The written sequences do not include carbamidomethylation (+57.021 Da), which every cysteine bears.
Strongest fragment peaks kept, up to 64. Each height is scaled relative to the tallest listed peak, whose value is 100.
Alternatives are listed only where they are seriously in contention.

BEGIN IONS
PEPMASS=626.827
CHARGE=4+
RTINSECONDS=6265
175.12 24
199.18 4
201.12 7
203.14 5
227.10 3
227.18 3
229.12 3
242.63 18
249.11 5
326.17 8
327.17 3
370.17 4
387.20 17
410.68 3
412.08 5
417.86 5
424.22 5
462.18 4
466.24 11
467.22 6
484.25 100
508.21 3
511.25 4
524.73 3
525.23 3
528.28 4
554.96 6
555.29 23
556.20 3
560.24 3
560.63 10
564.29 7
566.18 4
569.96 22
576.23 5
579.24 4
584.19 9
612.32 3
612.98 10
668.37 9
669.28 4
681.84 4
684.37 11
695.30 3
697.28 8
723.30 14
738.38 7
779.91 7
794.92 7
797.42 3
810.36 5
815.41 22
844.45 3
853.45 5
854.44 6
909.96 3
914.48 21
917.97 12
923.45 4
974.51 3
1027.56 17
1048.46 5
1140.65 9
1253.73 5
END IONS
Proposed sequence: KGDLNVGMVLILPEGFELAPPDR with an aluminium ion in place of three protons (+23.958 Da) (unlocalised) (confidence 90%)
Protein match: Cytochrome f (petA, P23577)
Residues: 97-119
Annotated peaks:
175.12: y1
387.20: y3
484.25: y4
242.63: y4++
555.29: y5
668.37: y6
797.42: y7
528.28: b5
684.37: b7
815.41: b8
914.48: b9
1027.56: b10
1140.65: b11
1253.73: b12
854.44: b16++
370.17: y3-NH3
466.24: y4-H2O
467.22: y4-NH3
511.25: b5-NH3
909.96: b17-H2O++
199.18: internal-LI-CO
201.12: internal-DL-CO
227.18: internal-LI
229.12: internal-DL
584.19: internal-PE(+23.96)GFE
697.28: internal-PE(+23.96)GFEL

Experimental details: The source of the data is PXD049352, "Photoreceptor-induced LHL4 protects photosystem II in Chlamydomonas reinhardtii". The sample under study is from Chlamydomonas reinhardtii. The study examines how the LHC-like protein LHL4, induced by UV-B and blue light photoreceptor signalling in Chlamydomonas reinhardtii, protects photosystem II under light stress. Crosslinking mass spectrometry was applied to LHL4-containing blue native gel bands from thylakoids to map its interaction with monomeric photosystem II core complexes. The protease here was trypsin. Which instrument? Orbitrap Exploris 480.